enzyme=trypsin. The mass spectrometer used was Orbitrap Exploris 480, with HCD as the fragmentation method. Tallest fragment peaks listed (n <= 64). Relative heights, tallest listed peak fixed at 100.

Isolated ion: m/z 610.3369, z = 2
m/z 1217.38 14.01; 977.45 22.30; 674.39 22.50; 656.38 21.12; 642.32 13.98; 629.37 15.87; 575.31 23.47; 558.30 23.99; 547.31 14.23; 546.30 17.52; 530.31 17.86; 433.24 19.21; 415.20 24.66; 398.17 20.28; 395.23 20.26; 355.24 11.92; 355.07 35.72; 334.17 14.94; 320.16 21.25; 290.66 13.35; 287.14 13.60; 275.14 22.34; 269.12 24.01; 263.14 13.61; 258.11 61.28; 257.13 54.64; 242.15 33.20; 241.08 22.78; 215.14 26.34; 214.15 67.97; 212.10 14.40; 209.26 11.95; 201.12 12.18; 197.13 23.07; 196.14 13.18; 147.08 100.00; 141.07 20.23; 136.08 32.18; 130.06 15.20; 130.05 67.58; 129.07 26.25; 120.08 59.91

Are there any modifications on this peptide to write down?
Nope.

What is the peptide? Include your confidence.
{"QIIGYVIGTQQ": "99%"}

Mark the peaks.
129.07 = y1-H2O, 130.05 = y1-NH3, 136.08 = Y immonium, 147.08 = y1, 214.15 = a2, 242.15 = b2, 257.13 = y2-H2O, 258.11 = y2-NH3, 269.12 = internal GTQ-H2O, 275.14 = y2, 287.14 = internal GTQ, 320.16 = internal GYV, 334.17 = internal IGY, 355.24 = b3, 395.23 = b4-NH3, 415.20 = y4-H2O, 433.24 = internal IGYV, 558.30 = b5-NH3, 575.31 = b5, 656.38 = b6-H2O, 674.39 = b6

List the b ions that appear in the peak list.
b2, b3, b5 and b6.